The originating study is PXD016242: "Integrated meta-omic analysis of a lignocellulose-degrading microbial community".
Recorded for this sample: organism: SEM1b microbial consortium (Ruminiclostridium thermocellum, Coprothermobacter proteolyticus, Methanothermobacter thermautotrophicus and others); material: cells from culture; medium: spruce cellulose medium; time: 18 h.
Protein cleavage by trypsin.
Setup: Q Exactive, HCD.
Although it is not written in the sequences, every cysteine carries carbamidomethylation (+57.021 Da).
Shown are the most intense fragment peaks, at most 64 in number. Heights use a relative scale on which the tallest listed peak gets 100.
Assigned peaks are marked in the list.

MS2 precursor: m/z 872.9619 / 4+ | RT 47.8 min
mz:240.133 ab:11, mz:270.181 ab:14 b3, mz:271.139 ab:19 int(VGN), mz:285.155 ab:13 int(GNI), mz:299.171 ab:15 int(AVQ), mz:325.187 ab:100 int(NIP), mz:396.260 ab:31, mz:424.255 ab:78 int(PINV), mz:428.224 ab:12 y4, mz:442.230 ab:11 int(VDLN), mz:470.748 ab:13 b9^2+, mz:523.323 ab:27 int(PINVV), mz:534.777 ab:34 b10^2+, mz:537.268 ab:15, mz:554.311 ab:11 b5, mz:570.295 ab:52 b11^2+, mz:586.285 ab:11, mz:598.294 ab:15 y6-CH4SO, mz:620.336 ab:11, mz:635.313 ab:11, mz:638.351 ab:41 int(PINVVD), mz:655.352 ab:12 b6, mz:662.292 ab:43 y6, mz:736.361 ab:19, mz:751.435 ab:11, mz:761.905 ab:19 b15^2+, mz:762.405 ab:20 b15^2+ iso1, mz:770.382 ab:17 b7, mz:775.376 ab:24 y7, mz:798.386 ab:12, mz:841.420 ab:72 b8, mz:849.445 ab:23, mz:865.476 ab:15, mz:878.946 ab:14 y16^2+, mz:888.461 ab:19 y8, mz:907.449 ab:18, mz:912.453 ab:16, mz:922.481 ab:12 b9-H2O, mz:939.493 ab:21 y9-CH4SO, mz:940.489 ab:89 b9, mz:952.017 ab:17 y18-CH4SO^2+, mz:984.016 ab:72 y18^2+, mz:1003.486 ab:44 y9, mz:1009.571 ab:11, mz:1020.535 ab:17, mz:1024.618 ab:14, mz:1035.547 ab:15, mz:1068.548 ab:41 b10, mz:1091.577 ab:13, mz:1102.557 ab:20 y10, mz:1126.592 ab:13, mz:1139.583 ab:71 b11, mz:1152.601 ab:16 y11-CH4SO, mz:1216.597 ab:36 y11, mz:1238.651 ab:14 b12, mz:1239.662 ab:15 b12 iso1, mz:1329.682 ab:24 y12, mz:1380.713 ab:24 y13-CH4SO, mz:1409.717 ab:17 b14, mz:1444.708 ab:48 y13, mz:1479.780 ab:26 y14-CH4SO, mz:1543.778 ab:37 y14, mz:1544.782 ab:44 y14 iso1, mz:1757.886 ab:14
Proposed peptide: GVIFHTDAVQAVGNIPINVVDLNVDLLSM[Oxidation]SGHK [confident, 99%]
Modifications: oxidation on M29
Molecular formula: C154H250N42O48S
Calculated mass: 3487.8133 Da
Error: +1.5 ppm
Bond coverage: 22 of 32
Neutral mass: 3487.818 Da